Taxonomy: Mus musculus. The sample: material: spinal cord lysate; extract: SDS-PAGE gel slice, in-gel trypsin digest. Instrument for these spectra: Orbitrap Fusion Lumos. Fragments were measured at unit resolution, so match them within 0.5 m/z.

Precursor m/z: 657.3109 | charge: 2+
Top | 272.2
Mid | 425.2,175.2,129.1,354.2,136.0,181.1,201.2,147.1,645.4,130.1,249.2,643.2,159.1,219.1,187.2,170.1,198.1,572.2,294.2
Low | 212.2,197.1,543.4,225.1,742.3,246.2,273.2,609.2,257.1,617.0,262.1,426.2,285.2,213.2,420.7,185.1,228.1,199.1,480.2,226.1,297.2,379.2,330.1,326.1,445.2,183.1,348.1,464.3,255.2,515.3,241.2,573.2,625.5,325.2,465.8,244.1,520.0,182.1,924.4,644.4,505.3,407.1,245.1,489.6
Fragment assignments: 175.2 is y1 | 272.2 is y2 | 515.3 is y4 | 643.2 is y5 | 742.3 is y6 | 445.2 is y7++ | 225.1 is b2 | 354.2 is b3 | 425.2 is b4 | 572.2 is b5 | 255.2 is y2-NH3 | 407.1 is b4-H2O | 197.1 is a2 | 326.1 is a3 | 426.2 is b4 isotope | 644.4 is y5 isotope
Proposed sequence: [Ammonia-loss]-QLEAM[Oxidation]VQQDPR
Reliability: confident
Modified residues: ammonia loss on the N-terminus and oxidation on M5 | Molecular formula: C54H88N16O20S | Calculated monoisotopic mass: 1312.6082 Da | Explained intensity: 38% | Protein match: Trafficking protein particle complex subunit 12 (Trappc12, Q8K2L8) | Location: 738-748 | Order not fixed by the main ion series: Q1-L2, Q8-D9